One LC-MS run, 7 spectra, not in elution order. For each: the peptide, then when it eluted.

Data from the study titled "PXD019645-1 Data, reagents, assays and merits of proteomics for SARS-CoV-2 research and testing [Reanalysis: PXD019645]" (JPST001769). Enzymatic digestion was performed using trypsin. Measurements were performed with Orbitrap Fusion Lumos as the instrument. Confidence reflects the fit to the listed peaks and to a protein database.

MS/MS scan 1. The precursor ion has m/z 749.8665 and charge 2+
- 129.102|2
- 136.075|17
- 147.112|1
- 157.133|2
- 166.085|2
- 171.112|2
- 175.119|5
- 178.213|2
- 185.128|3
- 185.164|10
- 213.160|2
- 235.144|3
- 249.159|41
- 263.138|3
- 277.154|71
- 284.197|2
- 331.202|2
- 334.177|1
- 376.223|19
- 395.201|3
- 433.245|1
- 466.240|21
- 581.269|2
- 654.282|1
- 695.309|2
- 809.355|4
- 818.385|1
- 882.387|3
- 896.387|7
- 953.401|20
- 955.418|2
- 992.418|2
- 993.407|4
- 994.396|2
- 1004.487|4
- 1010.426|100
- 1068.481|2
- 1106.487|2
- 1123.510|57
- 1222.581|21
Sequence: LYVIGGSNNDAGYR (prob. 0.99)
Identified fragments:
- 129.102|2 <?>
- 136.075|17 <Y immonium>
- 147.112|1 <?>
- 157.133|2 <?>
- 166.085|2 <?>
- 171.112|2 <int. IG>
- 175.119|5 <y1+>
- 178.213|2 <?>
- 185.128|3 <?>
- 185.164|10 <int. VI-CO>
- 213.160|2 <int. VI>
- 235.144|3 <int. YV-CO>
- 249.159|41 <a2+>
- 263.138|3 <int. YV>
- 277.154|71 <b2+>
- 284.197|2 <?>
- 331.202|2 <?>
- 334.177|1 <?>
- 376.223|19 <b3+>
- 395.201|3 <y3+>
- 433.245|1 <int. YVIG>
- 466.240|21 <y4+>
- 581.269|2 <y5+>
- 654.282|1 <?>
- 695.309|2 <y6+>
- 809.355|4 <y7+>
- 818.385|1 <?>
- 882.387|3 <?>
- 896.387|7 <y8+>
- 953.401|20 <y9+>
- 955.418|2 <?>
- 992.418|2 <y10-H2O+>
- 993.407|4 <y10-NH3+>
- 994.396|2 <?>
- 1004.487|4 <?>
- 1010.426|100 <y10+>
- 1068.481|2 <?>
- 1106.487|2 <y11-NH3+>
- 1123.510|57 <y11+>
- 1222.581|21 <y12+>
RT (min): 8.8

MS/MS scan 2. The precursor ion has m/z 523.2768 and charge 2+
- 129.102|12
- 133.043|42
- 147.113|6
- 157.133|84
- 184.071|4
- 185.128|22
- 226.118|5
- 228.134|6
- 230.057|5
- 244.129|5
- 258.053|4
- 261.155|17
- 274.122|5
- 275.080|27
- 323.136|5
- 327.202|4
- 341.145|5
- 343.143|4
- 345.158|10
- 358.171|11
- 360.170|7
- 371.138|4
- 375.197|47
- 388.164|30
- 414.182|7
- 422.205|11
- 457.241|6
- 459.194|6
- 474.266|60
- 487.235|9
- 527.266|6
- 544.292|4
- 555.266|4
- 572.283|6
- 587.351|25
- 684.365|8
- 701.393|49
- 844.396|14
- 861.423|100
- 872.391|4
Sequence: ALC[Carbamidomethyl]NIVNNK (prob. 0.99)
Identified fragments:
- 129.102|12 <y1-H2O+>
- 133.043|42 <C(cam) immonium>
- 147.113|6 <y1+>
- 157.133|84 <a2+>
- 184.071|4 <?>
- 185.128|22 <b2+>
- 226.118|5 <?>
- 228.134|6 <int. NI>
- 230.057|5 <?>
- 244.129|5 <y2-NH3+>
- 258.053|4 <?>
- 261.155|17 <y2+>
- 274.122|5 <int. LC[Carbamidomethyl]>
- 275.080|27 <int. C[Carbamidomethyl]N>
- 323.136|5 <?>
- 327.202|4 <int. NIV>
- 341.145|5 <?>
- 343.143|4 <?>
- 345.158|10 <b3+>
- 358.171|11 <y3-NH3+>
- 360.170|7 <?>
- 371.138|4 <?>
- 375.197|47 <y3+>
- 388.164|30 <int. LC[Carbamidomethyl]N>
- 414.182|7 <?>
- 422.205|11 <?>
- 457.241|6 <y4-NH3+>
- 459.194|6 <?>
- 474.266|60 <y4+>
- 487.235|9 <int. C[Carbamidomethyl]NIV>
- 527.266|6 <?>
- 544.292|4 <a5+>
- 555.266|4 <?>
- 572.283|6 <b5+>
- 587.351|25 <y5+>
- 684.365|8 <y6-NH3+>
- 701.393|49 <y6+>
- 844.396|14 <y7-NH3+>
- 861.423|100 <y7+>
- 872.391|4 <?>
RT (min): 6.1

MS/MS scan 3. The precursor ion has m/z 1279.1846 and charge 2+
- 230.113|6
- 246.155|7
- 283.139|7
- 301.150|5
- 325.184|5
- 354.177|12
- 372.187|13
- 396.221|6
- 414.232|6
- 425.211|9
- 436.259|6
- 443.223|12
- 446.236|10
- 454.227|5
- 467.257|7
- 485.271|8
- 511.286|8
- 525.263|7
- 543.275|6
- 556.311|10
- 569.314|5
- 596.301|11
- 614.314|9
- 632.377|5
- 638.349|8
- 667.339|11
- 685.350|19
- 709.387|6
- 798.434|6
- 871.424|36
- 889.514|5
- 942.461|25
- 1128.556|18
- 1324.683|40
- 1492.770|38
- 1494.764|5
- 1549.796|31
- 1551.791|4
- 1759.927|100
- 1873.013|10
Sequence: AAASAALELPLGPAPVSVAPQAEAEAR (prob. 0.99)
Identified fragments:
- 230.113|6 <int. AAS>
- 246.155|7 <y2+>
- 283.139|7 <b4-H2O+>
- 301.150|5 <b4+>
- 325.184|5 <?>
- 354.177|12 <b5-H2O+>
- 372.187|13 <b5+>
- 396.221|6 <int. VAPQ>
- 414.232|6 <?>
- 425.211|9 <b6-H2O+>
- 436.259|6 <?>
- 443.223|12 <b6+>
- 446.236|10 <y4+>
- 454.227|5 <?>
- 467.257|7 <?>
- 485.271|8 <?>
- 511.286|8 <?>
- 525.263|7 <?>
- 543.275|6 <?>
- 556.311|10 <b7+>
- 569.314|5 <?>
- 596.301|11 <?>
- 614.314|9 <?>
- 632.377|5 <?>
- 638.349|8 <?>
- 667.339|11 <b8-H2O+>
- 685.350|19 <b8+>
- 709.387|6 <?>
- 798.434|6 <b9+>
- 871.424|36 <y8+>
- 889.514|5 <?>
- 942.461|25 <y9+>
- 1128.556|18 <y11+>
- 1324.683|40 <y13+>
- 1492.770|38 <y15+>
- 1494.764|5 <?>
- 1549.796|31 <y16+>
- 1551.791|4 <?>
- 1759.927|100 <y18+>
- 1873.013|10 <y19+>
RT (min): 14.5

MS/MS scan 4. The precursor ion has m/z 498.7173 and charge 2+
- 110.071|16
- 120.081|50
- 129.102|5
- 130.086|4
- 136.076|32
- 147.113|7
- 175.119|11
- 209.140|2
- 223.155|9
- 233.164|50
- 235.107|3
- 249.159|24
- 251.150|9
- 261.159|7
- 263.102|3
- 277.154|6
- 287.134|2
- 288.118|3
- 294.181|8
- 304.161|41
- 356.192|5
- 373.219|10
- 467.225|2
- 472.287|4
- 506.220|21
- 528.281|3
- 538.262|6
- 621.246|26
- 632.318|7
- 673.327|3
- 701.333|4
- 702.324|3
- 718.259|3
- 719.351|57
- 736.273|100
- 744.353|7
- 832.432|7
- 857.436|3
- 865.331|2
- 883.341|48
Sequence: LFDDSDER (prob. 0.99)
Identified fragments:
- 110.071|16 <?>
- 120.081|50 <F immonium>
- 129.102|5 <?>
- 130.086|4 <?>
- 136.076|32 <?>
- 147.113|7 <?>
- 175.119|11 <y1+>
- 209.140|2 <?>
- 223.155|9 <?>
- 233.164|50 <a2+>
- 235.107|3 <int. FD-CO>
- 249.159|24 <?>
- 251.150|9 <?>
- 261.159|7 <b2+>
- 263.102|3 <int. FD>
- 277.154|6 <?>
- 287.134|2 <y2-NH3+>
- 288.118|3 <?>
- 294.181|8 <?>
- 304.161|41 <y2+>
- 356.192|5 <?>
- 373.219|10 <?>
- 467.225|2 <?>
- 472.287|4 <?>
- 506.220|21 <y4+>
- 528.281|3 <?>
- 538.262|6 <?>
- 621.246|26 <y5+>
- 632.318|7 <?>
- 673.327|3 <?>
- 701.333|4 <?>
- 702.324|3 <?>
- 718.259|3 <y6-H2O+>
- 719.351|57 <?>
- 736.273|100 <y6+>
- 744.353|7 <?>
- 832.432|7 <?>
- 857.436|3 <?>
- 865.331|2 <y7-H2O+>
- 883.341|48 <y7+>
RT (min): 6.2

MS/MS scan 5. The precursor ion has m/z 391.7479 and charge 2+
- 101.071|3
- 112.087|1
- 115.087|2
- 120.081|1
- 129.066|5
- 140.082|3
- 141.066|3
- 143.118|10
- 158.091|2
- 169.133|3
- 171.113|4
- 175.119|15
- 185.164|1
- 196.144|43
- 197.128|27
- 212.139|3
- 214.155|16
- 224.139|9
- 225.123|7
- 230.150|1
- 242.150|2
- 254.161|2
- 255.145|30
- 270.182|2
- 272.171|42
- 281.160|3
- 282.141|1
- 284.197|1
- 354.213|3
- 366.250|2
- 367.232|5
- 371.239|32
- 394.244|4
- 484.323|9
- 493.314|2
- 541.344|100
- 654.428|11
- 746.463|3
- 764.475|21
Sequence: QLGLVPR (prob. 0.99)
Identified fragments:
- 101.071|3 <a1+>
- 112.087|1 <R-NH3 immonium>
- 115.087|2 <?>
- 120.081|1 <?>
- 129.066|5 <?>
- 140.082|3 <?>
- 141.066|3 <?>
- 143.118|10 <int. LG-CO>
- 158.091|2 <y1-NH3+>
- 169.133|3 <int. VP-CO>
- 171.113|4 <int. LG>
- 175.119|15 <y1+>
- 185.164|1 <?>
- 196.144|43 <?>
- 197.128|27 <int. VP>
- 212.139|3 <?>
- 214.155|16 <a2+>
- 224.139|9 <b2-H2O+>
- 225.123|7 <b2-NH3+>
- 230.150|1 <?>
- 242.150|2 <b2+>
- 254.161|2 <y2-H2O+>
- 255.145|30 <y2-NH3+>
- 270.182|2 <int. GLV>
- 272.171|42 <y2+>
- 281.160|3 <b3-H2O+>
- 282.141|1 <b3-NH3+>
- 284.197|1 <int. LGL>
- 354.213|3 <y3-NH3+>
- 366.250|2 <?>
- 367.232|5 <int. GLVP>
- 371.239|32 <y3+>
- 394.244|4 <b4-H2O+>
- 484.323|9 <y4+>
- 493.314|2 <b5-H2O+>
- 541.344|100 <y5+>
- 654.428|11 <y6+>
- 746.463|3 <?>
- 764.475|21 <?>
RT (min): 7.6

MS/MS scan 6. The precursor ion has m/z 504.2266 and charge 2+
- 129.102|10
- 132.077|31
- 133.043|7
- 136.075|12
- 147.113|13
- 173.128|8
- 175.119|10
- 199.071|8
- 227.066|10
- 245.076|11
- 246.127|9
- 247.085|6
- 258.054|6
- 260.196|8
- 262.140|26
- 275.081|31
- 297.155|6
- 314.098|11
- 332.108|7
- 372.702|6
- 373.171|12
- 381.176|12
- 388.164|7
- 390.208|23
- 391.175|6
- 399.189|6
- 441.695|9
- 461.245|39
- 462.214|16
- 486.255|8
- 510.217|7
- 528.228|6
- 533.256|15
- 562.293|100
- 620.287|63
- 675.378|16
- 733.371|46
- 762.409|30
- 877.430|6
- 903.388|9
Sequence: NC[Carbamidomethyl]LSAAEDK (prob. 0.99)
Identified fragments:
- 129.102|10 <y1-H2O+>
- 132.077|31 <?>
- 133.043|7 <C(cam) immonium>
- 136.075|12 <?>
- 147.113|13 <y1+>
- 173.128|8 <?>
- 175.119|10 <?>
- 199.071|8 <?>
- 227.066|10 <?>
- 245.076|11 <?>
- 246.127|9 <?>
- 247.085|6 <a2+>
- 258.054|6 <b2-NH3+>
- 260.196|8 <?>
- 262.140|26 <y2+>
- 275.081|31 <b2+>
- 297.155|6 <?>
- 314.098|11 <?>
- 332.108|7 <?>
- 372.702|6 <?>
- 373.171|12 <y3-H2O+>
- 381.176|12 <?>
- 388.164|7 <b3+>
- 390.208|23 <?>
- 391.175|6 <?>
- 399.189|6 <?>
- 441.695|9 <?>
- 461.245|39 <?>
- 462.214|16 <y4+>
- 486.255|8 <?>
- 510.217|7 <?>
- 528.228|6 <b5-H2O+>
- 533.256|15 <y5+>
- 562.293|100 <?>
- 620.287|63 <y6+>
- 675.378|16 <?>
- 733.371|46 <y7+>
- 762.409|30 <?>
- 877.430|6 <?>
- 903.388|9 <?>
RT (min): 3.5

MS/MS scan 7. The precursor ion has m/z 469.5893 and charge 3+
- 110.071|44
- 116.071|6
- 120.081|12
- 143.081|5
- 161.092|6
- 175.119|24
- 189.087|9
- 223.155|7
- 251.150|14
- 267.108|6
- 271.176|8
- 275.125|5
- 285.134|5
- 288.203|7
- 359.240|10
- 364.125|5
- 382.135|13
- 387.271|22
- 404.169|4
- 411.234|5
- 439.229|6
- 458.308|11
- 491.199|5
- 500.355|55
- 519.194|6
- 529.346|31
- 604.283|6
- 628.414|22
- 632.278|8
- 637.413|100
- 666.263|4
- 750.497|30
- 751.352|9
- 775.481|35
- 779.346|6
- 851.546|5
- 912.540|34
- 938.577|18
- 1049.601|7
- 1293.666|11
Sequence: IDEHHFVAVALR (prob. 0.99)
Identified fragments:
- 110.071|44 <H immonium>
- 116.071|6 <?>
- 120.081|12 <F immonium>
- 143.081|5 <?>
- 161.092|6 <?>
- 175.119|24 <y1+>
- 189.087|9 <?>
- 223.155|7 <?>
- 251.150|14 <?>
- 267.108|6 <int. EH>
- 271.176|8 <y2-NH3+>
- 275.125|5 <int. HH>
- 285.134|5 <int. HF>
- 288.203|7 <y2+>
- 359.240|10 <y3+>
- 364.125|5 <int. DEH-H2O>
- 382.135|13 <int. DEH>
- 387.271|22 <?>
- 404.169|4 <int. EHH>
- 411.234|5 <?>
- 439.229|6 <?>
- 458.308|11 <y4+>
- 491.199|5 <?>
- 500.355|55 <?>
- 519.194|6 <int. DEHH>
- 529.346|31 <y5+>
- 604.283|6 <a5+>
- 628.414|22 <y6+>
- 632.278|8 <b5+>
- 637.413|100 <?>
- 666.263|4 <?>
- 750.497|30 <?>
- 751.352|9 <a6+>
- 775.481|35 <y7+>
- 779.346|6 <b6+>
- 851.546|5 <?>
- 912.540|34 <y8+>
- 938.577|18 <?>
- 1049.601|7 <y9+>
- 1293.666|11 <y11+>
RT (min): 8.2